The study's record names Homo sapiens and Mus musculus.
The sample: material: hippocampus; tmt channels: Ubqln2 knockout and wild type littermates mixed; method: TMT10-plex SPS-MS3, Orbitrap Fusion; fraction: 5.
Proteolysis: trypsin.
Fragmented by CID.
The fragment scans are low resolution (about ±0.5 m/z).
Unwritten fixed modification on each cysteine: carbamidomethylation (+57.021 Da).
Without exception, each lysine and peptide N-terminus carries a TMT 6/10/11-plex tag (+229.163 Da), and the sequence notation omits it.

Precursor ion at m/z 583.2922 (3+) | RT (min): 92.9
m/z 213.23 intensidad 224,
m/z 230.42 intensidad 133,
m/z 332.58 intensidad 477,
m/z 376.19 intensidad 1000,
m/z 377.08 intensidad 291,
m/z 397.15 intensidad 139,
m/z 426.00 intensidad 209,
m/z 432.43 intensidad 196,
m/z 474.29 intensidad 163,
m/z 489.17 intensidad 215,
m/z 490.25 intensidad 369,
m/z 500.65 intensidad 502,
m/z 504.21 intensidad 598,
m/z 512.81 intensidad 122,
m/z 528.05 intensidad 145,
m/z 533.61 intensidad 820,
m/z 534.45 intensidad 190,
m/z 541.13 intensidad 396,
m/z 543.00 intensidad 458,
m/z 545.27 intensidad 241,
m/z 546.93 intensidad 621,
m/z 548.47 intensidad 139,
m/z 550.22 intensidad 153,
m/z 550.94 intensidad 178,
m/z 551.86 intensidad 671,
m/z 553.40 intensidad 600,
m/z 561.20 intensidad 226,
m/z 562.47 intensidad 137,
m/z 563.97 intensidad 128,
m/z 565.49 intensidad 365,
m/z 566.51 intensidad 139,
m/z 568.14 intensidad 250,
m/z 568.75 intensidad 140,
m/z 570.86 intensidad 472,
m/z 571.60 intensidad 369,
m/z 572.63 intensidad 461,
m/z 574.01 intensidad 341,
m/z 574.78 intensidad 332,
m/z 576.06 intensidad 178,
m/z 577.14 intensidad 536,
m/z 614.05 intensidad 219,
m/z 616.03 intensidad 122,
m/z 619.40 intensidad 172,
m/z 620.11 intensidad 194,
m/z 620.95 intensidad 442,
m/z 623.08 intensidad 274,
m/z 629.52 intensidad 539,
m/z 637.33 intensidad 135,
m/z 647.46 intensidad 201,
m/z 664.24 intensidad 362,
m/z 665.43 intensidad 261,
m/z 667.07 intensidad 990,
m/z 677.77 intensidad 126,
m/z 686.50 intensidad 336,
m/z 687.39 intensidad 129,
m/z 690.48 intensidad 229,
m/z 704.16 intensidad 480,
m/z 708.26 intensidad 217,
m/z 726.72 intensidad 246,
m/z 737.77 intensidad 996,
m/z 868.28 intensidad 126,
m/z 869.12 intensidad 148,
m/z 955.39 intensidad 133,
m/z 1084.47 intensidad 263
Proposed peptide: FLMSCSECQK, 99%
Calculated mass: 1746.8509 Da
Precursor error: +2.2 ppm
Share of listed intensity explained: 31%
Precursor neutral mass: 1746.855 Da
Ions assigned: 332.58 y(3)++ | 376.19 y(1) | 397.15 y(4)++ | 490.25 b(2) | 504.21 y(2) | 533.61 b(7)-H2O++ | 543.00 b(7)++ | 577.14 precursor-H2O+++ | 629.52 y(8)++ | 664.24 y(3) | 686.50 y(9)++ or b(9)++ | 708.26 b(4) | 868.28 b(5) | 955.39 b(6) | 1084.47 b(7)